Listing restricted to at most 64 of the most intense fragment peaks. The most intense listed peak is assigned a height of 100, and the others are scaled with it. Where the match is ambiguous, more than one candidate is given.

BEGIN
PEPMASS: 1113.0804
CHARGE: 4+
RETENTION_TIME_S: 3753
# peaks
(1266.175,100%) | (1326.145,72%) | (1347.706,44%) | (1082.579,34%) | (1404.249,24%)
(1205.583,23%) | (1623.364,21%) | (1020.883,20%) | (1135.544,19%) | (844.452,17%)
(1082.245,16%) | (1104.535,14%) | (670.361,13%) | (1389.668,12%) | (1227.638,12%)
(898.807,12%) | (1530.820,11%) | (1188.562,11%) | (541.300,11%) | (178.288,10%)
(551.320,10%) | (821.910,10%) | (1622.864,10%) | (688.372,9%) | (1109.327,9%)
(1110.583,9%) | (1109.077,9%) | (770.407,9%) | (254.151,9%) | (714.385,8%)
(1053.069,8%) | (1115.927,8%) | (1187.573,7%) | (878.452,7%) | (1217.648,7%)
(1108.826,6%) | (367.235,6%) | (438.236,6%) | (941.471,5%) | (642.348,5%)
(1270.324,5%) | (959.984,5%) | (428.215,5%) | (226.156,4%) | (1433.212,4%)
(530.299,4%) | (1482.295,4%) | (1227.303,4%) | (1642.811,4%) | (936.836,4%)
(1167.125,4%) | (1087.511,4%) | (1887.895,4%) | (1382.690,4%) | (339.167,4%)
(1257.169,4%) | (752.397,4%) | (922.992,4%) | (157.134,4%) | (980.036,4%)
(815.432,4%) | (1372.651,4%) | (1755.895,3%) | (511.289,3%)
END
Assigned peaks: 922.992 y16++; 1053.069 y18++ +FL; 1110.583 y19++ +D; 1167.125 y20++ +L; 1217.648 y21++ +T; 1266.175 y22++ +P; 844.452 y22+++; 1347.706 y23++ +Y; 898.807 y23+++; 1404.249 y24++ +I; 1482.295 y26++ +GV; 1530.820 y27++ +P; 1020.883 y27+++; 1622.864 y29++ +PS; 1082.245 y29+++; 1115.927 y30+++ +T; 1227.303 y33+++ +GNY; 428.215 b4; 541.300 b5 +L; 642.348 b6 +T; 770.407 b7 +Q; 941.471 b9 +GN; 1104.535 b10 +Y; 1205.583 b11 +T; 1389.668 b13 +PS; 1642.811 b16 +PGV; 1755.895 b17 +I; 1257.169 y22-H2O++; 752.397 b7-H2O; 1087.511 b10-NH3; 1187.573 b11-H2O; 1188.562 b11-NH3; 1372.651 b13-NH3; 157.134 a2; 1108.826 p-NH3++++; 254.151 internal PGV; 339.167 internal PSPG; 367.235 internal PGVI; 438.236 internal PSPGV; 530.299 internal PGVIY; 551.320 internal PSPGVI; 1082.579 y29+++ iso1; 1109.077 p-NH3++++ iso1; 1109.327 p-NH3++++ iso2; 1227.638 y33+++ iso1; 1623.364 y29++ iso1
Sequence: AIENLTQGNYTPSPGVIYPTLDFLQEQSLITIREEEGGKK
Estimated confidence: highly likely
Formula: C198H314N50O66 | Error: +3.9 ppm | Bond coverage: 17 of 39 | Protein match: Transcriptional regulator YqjI (yqjI, P64588)

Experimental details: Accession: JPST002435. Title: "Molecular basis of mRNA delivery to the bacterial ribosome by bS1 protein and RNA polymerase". Taxonomy: Escherichia coli. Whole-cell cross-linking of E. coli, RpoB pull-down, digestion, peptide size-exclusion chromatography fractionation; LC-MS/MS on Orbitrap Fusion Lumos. Recorded for this sample: fraction: peptide SEC fraction 5. Digest: trypsin. Instrument = Orbitrap Fusion Lumos; fragmentation = HCD.